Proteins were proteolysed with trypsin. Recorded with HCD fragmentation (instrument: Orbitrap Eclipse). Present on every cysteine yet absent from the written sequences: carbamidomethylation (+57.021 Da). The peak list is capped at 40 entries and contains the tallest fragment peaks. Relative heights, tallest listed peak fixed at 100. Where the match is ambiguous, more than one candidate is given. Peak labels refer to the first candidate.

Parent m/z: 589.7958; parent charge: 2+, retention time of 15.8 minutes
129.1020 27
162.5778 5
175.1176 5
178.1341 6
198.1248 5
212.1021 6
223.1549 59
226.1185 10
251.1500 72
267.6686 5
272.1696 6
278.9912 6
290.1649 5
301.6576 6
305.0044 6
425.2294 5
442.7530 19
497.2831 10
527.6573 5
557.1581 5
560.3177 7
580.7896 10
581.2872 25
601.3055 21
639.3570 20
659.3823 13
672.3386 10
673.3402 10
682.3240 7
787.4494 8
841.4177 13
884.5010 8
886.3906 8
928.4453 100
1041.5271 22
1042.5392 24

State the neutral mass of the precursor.
It is 1177.577 Da, since (m/z − 1.00728) × 2 gives that value.

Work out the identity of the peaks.
175.1176  y1 +R
272.1696  y2 +P
497.2831  y4 +PQ
639.3570  y6 +AA
841.4177  y8 +SD
928.4453  y9 +S
1041.5271  y10 +L
251.1500  b2 +HL
682.3240  b7
223.1549  a2
580.7896  parent-H2O²⁺
581.2872  parent-NH3²⁺
198.1248  internal PQ-CO
226.1185  internal PQ
1042.5392  y10 13C

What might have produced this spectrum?
HLSSDAAPQPR
How sure: near certain
Other possibilities: none

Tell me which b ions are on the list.
b2 and b7.

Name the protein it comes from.
E3 ubiquitin-protein ligase UBR4 isoform X2 (Ubr4, A0A9J7FF48), residues 921 to 931.

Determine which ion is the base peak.
The peak at m/z 928.4453 belongs to y9, i.e. the last 9 residues (SSDAAPQPR), charge 1+.